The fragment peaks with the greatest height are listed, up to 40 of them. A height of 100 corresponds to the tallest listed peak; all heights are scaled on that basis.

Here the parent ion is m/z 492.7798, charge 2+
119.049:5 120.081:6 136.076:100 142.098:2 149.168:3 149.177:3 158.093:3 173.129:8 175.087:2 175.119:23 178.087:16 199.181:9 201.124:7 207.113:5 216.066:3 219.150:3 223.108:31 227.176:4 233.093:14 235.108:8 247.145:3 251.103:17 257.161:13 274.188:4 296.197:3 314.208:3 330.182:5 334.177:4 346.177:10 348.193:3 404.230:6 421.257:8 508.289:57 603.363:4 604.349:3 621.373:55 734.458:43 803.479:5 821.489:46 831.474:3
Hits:
1. YSLLSFVR (confidence 0.99)
Elemental formula: C47H73N11O12 | Calculated mass: 983.5440 Da | Bonds covered: 7 of 7 | Species: Fusobacterium nucleatum | Neutral mass: 983.545 Da
Identified fragments:
ion	m/z
y1	175.119
y2	274.188
y3	421.257
y4	508.289
y5	621.373
y6	734.458
y7	821.489
b2	251.103
y1-NH3	158.093
y2-NH3	257.161
y3-NH3	404.230
y5-H2O	603.363
y5-NH3	604.349
y7-H2O	803.479
b2-H2O	233.093
b3-H2O	346.177
a2	223.108
internal-SL-CO	173.129
internal-LL-CO	199.181
internal-SL	201.124
internal-SF-CO	207.113
internal-FV-CO	219.150
internal-LL	227.176
internal-SF	235.108
internal-FV	247.145
internal-SLL-H2O	296.197
internal-SLL	314.208
internal-LSF-H2O	330.182
internal-SFV	334.177
internal-LSF	348.193
Imm-F	120.081
Imm-Y	136.076

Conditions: The sample was obtained from Fusobacterium nucleatum subsp. nucleatum ATCC 23726. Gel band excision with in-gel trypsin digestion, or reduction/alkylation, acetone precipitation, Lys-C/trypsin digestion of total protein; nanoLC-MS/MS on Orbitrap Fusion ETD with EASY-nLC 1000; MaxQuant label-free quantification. The sample: strain: ATCC 23726; material: cells; genome: NZ_CP028109.1. For digestion, trypsin was used. Spectra were acquired by HCD fragmentation; the instrument was Orbitrap Fusion.